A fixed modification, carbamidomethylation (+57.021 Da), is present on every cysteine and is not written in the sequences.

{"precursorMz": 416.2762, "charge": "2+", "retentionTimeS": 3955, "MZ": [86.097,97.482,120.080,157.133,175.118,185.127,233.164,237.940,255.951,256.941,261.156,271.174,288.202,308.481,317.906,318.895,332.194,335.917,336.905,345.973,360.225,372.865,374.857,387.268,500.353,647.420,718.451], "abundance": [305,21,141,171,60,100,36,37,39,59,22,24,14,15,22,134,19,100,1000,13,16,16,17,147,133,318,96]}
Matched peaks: 647.42: y5, 86.10: imm. L/I, 157.13: a2, 387.27: y3, 120.08: imm. F, 500.35: y4, 185.13: b2, 718.45: y6, 175.12: y1, 233.16: internal FL-CO, 271.17: y2-NH3, 261.16: internal FL, 332.19: b3, 360.23: internal FLV, 288.20: y2
Candidates, best first:
* LAFLVLR - 0.98
Modifications: none
Formula: C41H70N10O8
Theoretical neutral mass: 830.5378 Da
Error: +0.0 ppm
Matched intensity: 52%

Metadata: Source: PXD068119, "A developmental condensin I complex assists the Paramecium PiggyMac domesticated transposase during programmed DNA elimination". Organism(s): Paramecium tetraurelia. Peptides were produced with trypsin as the protease. Data acquired on timsTOF Pro 2.